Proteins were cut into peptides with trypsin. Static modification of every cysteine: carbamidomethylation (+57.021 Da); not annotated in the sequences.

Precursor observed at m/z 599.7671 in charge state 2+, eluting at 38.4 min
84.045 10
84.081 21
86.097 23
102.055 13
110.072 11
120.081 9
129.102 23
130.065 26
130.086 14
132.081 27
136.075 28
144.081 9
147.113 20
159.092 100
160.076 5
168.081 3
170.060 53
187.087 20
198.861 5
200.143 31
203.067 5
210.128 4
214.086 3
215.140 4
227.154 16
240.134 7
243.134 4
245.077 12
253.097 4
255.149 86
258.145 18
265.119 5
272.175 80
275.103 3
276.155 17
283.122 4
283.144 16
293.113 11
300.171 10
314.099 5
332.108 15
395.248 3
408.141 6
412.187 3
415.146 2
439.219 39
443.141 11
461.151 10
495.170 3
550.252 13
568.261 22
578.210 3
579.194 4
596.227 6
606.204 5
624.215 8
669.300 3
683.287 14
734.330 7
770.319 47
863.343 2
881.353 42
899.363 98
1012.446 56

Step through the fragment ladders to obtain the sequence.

From precursor m/z 599.7671 and charge 2+, the neutral mass comes to 1197.520 Da.

y series, read from the C-terminus, starting from water plus a proton (19.018):
y1 147.113: +128.095 = K
y2 276.155: +129.042 = E
y3 439.219: +163.064 = Y
y4 568.261: +129.042 = E
y5 683.287: +115.026 = D
y6 770.319: +87.032 = S
y7 899.363: +129.044 = E
y8 1012.446: +113.083 = L/I
Going from the last y ion to the whole peptide (MH+): 186.08 = W

We match the spectrum to WLESDEYEK, calculated mass 1197.519 Da. These steps cannot tell L from I.

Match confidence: 99%
Peak annotations:
imm. E-H2O: 84.05
imm. K-NH3: 84.08
imm. L/I: 86.10
imm. E: 102.06
y1-H2O: 129.10
y1-NH3: 130.09
imm. Y: 136.08
y1: 147.11
imm. W: 159.09
int(SD): 203.07
int(LE-CO): 215.14
int(LE): 243.13
int(DE): 245.08
y2-H2O: 258.15
int(EY-CO): 265.12
a2: 272.18
int(EY-H2O): 275.10
y2: 276.16
int(EY): 293.11
b2: 300.17
int(ESD-H2O): 314.10
int(ESD): 332.11
int(DEY): 408.14
y3: 439.22
int(ESDE): 461.15
int(SDEY): 495.17
y4-H2O: 550.25
y4: 568.26
y5: 683.29
y6: 770.32
y7-H2O: 881.35
y7: 899.36
y8: 1012.45